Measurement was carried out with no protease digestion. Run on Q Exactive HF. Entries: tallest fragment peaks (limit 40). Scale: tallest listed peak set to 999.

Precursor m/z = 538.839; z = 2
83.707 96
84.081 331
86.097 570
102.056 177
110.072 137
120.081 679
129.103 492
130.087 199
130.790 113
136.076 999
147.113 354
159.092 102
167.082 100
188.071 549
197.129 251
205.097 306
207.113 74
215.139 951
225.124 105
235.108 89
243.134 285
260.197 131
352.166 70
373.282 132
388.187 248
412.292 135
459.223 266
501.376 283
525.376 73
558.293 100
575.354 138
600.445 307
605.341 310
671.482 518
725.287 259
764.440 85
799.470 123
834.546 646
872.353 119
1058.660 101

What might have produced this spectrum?
* ELYAVKILK, 99%

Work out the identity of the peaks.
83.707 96 ?
84.081 331 immonium K-NH3
86.097 570 immonium L/I
102.056 177 a1
110.072 137 ?
120.081 679 ?
129.103 492 y1-H2O
130.087 199 y1-NH3
130.790 113 ?
136.076 999 immonium Y
147.113 354 y1
159.092 102 ?
167.082 100 ?
188.071 549 ?
197.129 251 ?
205.097 306 ?
207.113 74 internal YA-CO
215.139 951 a2
225.124 105 b2-H2O
235.108 89 internal YA
243.134 285 b2
260.197 131 y2
352.166 70 ?
373.282 132 y3
388.187 248 b3-H2O
412.292 135 internal AVKI
459.223 266 b4-H2O
501.376 283 y4
525.376 73 ?
558.293 100 b5-H2O
575.354 138 ?
600.445 307 y5
605.341 310 ?
671.482 518 y6
725.287 259 ?
764.440 85 ?
799.470 123 b7-H2O
834.546 646 y7
872.353 119 ?
1058.660 101 ?

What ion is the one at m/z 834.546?
That peak, m/z 834.546, is y7: the last 7 residues (YAVKILK), charge 1+.

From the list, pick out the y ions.
y1, y2, y3, y4, y5, y6 and y7.

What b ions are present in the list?
b2.

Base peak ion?
The peak at m/z 136.076 belongs to immonium Y, i.e. the immonium ion of tyrosine.